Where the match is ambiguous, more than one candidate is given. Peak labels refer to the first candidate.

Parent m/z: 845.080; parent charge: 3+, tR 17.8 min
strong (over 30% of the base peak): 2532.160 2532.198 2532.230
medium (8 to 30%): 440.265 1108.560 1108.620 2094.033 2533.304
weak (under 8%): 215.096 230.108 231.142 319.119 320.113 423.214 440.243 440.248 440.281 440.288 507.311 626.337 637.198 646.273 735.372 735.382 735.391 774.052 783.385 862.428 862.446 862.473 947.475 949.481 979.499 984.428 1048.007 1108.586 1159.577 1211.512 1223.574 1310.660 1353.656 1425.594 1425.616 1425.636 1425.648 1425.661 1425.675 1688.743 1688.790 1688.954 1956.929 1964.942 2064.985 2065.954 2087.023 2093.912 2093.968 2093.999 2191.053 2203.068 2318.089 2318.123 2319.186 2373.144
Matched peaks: 215.096 b2+, 440.243 y8++, 440.265 y4+, 626.337 y6+, 735.372 y20+++, 862.446 y8-NH3+, 949.481 y9-NH3+, 979.499 y18-NH3++, 1108.560 b9+, 1108.586 y11+, 1223.574 b10+, 1310.660 y13+, 1425.636 b12+, 1425.675 y14+, 1956.929 y18-H2O+, 1964.942 b18+, 2065.954 a19+, 2093.968 b19+, 2191.053 b20+, 2319.186 y21+
Best hit: VDDTQFVRFDSDAASPRGEPRAP 90%
Mods: none
Calculated mass: 2532.1993 Da
Bonds covered: 10 of 22
Measured neutral mass: 2532.218 Da

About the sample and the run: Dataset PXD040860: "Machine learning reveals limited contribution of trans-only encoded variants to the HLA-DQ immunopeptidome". Sample: Homo sapiens. Experimental condition: run type: fraction series; strain: IHW09031; material: HLA-homozygous B lymphoblastoid cells; medium: RPMI with 15% fetal bovine serum and sodium pyruvate; extract: HLA-DQ-bound peptides (SPVL3 antibody affinity eluate); fraction: RP-HPLC fraction 21. The samples were not digested with a protease. Measured on TripleTOF 5600.